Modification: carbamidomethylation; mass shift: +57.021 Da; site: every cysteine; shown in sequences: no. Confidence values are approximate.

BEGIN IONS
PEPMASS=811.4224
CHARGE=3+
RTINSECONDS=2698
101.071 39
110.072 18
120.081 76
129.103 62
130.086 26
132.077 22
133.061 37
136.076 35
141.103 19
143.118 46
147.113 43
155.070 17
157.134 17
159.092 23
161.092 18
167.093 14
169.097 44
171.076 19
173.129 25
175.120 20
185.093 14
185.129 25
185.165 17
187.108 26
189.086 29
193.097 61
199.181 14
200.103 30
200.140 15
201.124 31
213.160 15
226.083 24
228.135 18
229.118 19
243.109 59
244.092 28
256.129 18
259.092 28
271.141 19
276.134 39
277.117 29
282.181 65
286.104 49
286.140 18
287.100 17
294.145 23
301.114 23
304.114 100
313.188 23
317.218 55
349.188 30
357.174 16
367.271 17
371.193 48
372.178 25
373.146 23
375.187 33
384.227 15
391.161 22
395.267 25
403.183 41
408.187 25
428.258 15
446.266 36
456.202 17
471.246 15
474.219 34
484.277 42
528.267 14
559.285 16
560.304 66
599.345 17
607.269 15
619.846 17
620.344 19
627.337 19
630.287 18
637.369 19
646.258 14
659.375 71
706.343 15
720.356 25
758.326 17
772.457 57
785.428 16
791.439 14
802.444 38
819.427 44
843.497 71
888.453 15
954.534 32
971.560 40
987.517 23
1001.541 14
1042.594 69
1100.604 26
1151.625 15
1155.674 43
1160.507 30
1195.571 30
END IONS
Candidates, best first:
- TSDVAGDGTTTATVLAQAIVNEGLK (0.99)
Formula: C102H174N28O40 | Calculated monoisotopic mass: 2431.2442 Da | Precursor error: +0.5 ppm | Share of listed intensity explained: 41% | Cleavages seen: 14 of 24 | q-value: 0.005 | Order not fixed by the main ion series: T1-S2, G6-V14, G23-L24
Fragment assignments:
  147.113 y1
  317.218 y3
  446.266 y4
  560.304 y5
  659.375 y6
  772.457 y7
  843.497 y8
  971.560 y9
  1042.594 y10
  1155.674 y11
  189.086 b2
  304.114 b3
  403.183 b4
  474.219 b5
  129.103 y1-H2O
  130.086 y1-NH3
  954.534 y9-NH3
  171.076 b2-H2O
  286.104 b3-H2O
  1160.507 b13-H2O
  161.092 a2
  375.187 a4
  228.135 internal VAG
  244.092 internal AGD
  271.141 internal AQA
  286.140 internal DVA
  301.114 internal NEG
  313.188 internal LAQ
  384.227 internal LAQA
  101.071 imm. Q

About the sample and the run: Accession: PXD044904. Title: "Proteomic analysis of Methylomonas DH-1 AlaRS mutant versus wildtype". Sample organism: Methylomonas sp. The study asks why a single-point mutation (L219M) in alanyl-tRNA synthetase raises lactate tolerance in the methanotroph Methylomonas sp. DH-1. Whole-cell proteomes of strains carrying wild-type AlaRS or AlaRS L219M were compared under normal growth and lactate stress. Enzymatic digestion was performed using trypsin. Acquisition: HCD on Q Exactive Plus.